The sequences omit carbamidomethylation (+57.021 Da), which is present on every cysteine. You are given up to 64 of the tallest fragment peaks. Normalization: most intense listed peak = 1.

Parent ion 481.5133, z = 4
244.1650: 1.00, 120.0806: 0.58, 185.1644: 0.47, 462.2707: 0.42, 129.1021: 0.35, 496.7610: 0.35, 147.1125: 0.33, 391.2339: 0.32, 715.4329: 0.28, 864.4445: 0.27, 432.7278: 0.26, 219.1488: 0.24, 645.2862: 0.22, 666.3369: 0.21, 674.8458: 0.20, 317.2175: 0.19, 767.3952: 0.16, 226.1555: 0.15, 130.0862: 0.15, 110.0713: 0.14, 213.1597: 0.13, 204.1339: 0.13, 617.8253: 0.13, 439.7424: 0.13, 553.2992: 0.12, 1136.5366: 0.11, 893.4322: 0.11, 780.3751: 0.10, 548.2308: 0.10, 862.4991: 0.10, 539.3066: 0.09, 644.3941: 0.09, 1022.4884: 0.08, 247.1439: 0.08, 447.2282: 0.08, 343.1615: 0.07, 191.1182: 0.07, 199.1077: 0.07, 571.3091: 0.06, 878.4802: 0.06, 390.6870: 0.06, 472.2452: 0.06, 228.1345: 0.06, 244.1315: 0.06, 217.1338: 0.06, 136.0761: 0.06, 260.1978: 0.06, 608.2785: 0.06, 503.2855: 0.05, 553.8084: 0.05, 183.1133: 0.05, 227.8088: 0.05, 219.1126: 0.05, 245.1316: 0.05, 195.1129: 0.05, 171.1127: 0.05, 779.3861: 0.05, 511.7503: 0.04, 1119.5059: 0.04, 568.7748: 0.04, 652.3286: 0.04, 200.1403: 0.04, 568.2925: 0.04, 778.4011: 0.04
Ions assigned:
| m/z | ion |
|---|---|
| 147.1125 | y1 +K |
| 244.1650 | y2 +P |
| 391.2339 | y3 +F |
| 462.2707 | y4 +A |
| 213.1597 | b2 +VI |
| 571.3091 | b5 +DKD |
| 878.4802 | b8 +GIH |
| 439.7424 | b8(2+) |
| 496.7610 | b9(2+) +N |
| 553.2992 | b10(2+) +L |
| 617.8253 | b11(2+) +E |
| 674.8458 | b12(2+) +N |
| 129.1021 | y1-18 |
| 130.0862 | y1-17 |
| 226.1555 | y2-18 |
| 666.3369 | b12-17(2+) |
| 185.1644 | a2 |
| 171.1127 | int(GI) |
| 191.1182 | int(AF-28) |
| 200.1403 | int(NL-28) |
| 219.1126 | int(AF) |
| 228.1345 | int(NL) |
| 244.1315 | int(DK) |
| 110.0713 | immonium H |
| 120.0806 | immonium F |
Suggested sequence: VIDKDGIHNLENIAFPK, high, 99%
Calculated mass: 1922.0262 Da
Cleavages seen: 11 of 16
Protein: Proteasome subunit beta type-2 (Psmb2, Q9R1P3)
Residues: 182-198
Taxon: Mus musculus
Order not shown by the fragments: V1-I2, D3-D5, G6-H8

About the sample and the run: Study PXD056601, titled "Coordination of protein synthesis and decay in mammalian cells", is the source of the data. In terms of species, the sample is from Mus musculus. The proteins had been digested by trypsin. MS/MS on Orbitrap Exploris 480, fragmentation by HCD.